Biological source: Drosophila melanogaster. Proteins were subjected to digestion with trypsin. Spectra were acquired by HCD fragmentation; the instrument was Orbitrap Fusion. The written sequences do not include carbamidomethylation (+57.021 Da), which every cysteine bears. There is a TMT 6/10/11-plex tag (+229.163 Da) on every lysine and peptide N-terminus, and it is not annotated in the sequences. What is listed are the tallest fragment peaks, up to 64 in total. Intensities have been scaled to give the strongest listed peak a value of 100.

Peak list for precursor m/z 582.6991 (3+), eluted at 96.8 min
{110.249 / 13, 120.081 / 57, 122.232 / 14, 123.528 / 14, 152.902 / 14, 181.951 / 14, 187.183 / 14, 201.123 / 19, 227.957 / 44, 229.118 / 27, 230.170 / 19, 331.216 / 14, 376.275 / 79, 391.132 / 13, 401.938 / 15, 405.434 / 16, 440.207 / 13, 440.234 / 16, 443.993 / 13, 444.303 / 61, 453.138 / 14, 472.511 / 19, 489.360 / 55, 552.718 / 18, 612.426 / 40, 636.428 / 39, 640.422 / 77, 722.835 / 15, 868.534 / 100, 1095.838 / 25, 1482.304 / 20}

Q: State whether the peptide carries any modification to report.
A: Nope.

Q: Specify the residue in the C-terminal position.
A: That is lysine (K).

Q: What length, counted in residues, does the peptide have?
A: Residue count: 11.

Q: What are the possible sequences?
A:
#1 TLPVIDLEFLK (confident, 99%)

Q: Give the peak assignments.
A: imm. F 120.081; internal ID-CO 201.123; internal ID 229.118; tag ion 230.170; b1 331.216; y1 376.275; b2 444.303; y2 489.360; a4 612.426; y3 636.428; b4 640.422; b6 868.534